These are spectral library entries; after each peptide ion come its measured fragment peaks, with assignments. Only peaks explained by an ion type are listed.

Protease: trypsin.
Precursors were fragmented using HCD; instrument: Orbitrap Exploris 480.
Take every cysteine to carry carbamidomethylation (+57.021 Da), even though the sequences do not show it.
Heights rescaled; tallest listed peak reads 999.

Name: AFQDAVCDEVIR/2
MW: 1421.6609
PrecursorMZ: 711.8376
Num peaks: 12
101.071 588 imm(Q)
120.081 611 imm(F)
175.119 361 y1
191.118 620 a2
219.112 309 b2
593.780 322 y10-H2O(2+)
631.343 196 y5
791.371 999 y6
890.441 687 y7
961.477 529 y8
1076.505 826 y9
1204.565 269 y10
Reliability: 99%

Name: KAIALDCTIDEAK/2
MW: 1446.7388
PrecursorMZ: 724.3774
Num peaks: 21
129.102 999 y1-H2O
147.113 240 y1
200.139 235 b2
218.150 290 y2
295.213 130 b3-H2O
313.224 244 b3
329.182 158 y3-H2O
384.260 223 b4
462.220 148 y4
497.345 177 b5
612.373 124 b6
715.370 155 parent-H2O(2+)
715.864 181 parent-NH3(2+)
836.381 216 y7
951.409 451 y8
1064.494 435 y9
1101.559 172 b10
1135.530 681 y10
1230.602 164 b11
1248.615 438 y11
1319.651 350 y12
Reliability: 99%

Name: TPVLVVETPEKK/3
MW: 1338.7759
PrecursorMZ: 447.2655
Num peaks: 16
102.055 676 imm(E)
129.102 967 y1-H2O
130.086 282 y1-NH3
147.113 853 y1
171.113 570 a2
199.108 259 b2
251.155 406 y4(2+)
275.208 265 y2
301.680 280 y5(2+)
411.259 297 b4
413.583 293 y11(3+)
501.303 999 y4
510.328 469 b5
602.350 329 y5
731.392 345 y6
830.459 375 y7
Reliability: 99%